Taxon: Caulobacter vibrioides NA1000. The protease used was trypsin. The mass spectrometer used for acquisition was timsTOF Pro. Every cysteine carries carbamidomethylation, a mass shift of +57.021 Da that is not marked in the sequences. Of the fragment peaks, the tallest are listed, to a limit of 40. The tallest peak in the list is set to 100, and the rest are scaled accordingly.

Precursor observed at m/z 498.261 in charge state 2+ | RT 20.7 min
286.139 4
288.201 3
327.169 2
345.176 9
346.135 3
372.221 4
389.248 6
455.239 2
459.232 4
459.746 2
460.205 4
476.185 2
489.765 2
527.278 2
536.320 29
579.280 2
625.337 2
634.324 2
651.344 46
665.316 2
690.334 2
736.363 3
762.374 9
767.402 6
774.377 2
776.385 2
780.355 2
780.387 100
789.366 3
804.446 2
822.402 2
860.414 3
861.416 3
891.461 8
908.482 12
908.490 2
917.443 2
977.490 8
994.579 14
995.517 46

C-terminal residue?
R, that is, arginine.

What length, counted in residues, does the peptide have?
The peptide has 8 residues.

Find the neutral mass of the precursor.
Using (m/z − 1.00728) × 2, the mass is 994.507 Da.

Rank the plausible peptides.
SKEDFTIR
Probability: 0.99

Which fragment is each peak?
  780.387 y6
  995.517 parent
  651.344 y5
  536.320 y4
  908.482 y7
  762.374 y6-H2O
  345.176 b3
  891.461 y7-NH3
  389.248 y3
  460.205 b4
  372.221 y3-NH3
  288.201 y2
  327.169 b3-H2O
  634.324 y5-NH3